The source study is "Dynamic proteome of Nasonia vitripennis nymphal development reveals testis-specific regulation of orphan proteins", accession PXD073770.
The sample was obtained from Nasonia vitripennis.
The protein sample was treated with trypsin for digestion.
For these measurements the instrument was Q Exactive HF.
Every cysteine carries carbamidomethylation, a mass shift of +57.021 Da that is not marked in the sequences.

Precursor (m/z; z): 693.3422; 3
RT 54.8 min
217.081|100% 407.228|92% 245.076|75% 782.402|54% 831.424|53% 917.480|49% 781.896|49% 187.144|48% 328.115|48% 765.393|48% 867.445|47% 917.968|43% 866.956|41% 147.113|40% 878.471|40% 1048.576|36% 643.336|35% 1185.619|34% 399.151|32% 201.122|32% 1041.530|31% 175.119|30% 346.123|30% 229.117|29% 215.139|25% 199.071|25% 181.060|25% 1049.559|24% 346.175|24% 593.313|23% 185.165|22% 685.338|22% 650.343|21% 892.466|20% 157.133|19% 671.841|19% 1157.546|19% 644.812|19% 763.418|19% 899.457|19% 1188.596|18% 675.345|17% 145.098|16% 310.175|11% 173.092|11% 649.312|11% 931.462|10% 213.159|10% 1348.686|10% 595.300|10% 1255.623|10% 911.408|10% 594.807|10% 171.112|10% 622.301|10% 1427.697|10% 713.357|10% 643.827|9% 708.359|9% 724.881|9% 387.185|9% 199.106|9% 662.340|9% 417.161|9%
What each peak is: 147.113: y1; 310.175: y2; 407.228: y3; 650.343: y5; 892.466: y7; 1048.576: y9; 1185.619: y10; 593.313: y10(2+); 1348.686: y11; 781.896: y13(2+); 831.424: y14(2+); 866.956: y15(2+); 917.480: y16(2+); 245.076: b2; 346.123: b3; 417.161: b4; 328.115: b3-H2O; 399.151: b4-H2O; 217.081: a2; 145.098: int TA-CO; 171.112: int AV; 173.092: int TA; 201.122: int VE-CO; 229.117: int VE; 387.185: int TAVD; 782.402: y13(2+) iso1
Ranking:
1. DETAVDVYHGVEIKDPYK	confident, 99%
Formula: C93H140N22O32
Calculated mass: 2077.0004 Da
Precursor mass error: +2.1 ppm
Bonds covered: 12 of 17
Protein match: Prolyl endopeptidase (A0A7M7LLY6)
Protein positions: 89-106
Taxon: Nasonia vitripennis
Neutral mass: 2077.005 Da
Looks chimeric with: TPFYLGKFEER (2+), giving 175.119: y1; 199.106: b2; 346.175: b3; 878.471: y7; 1041.530: y8; 1188.596: y9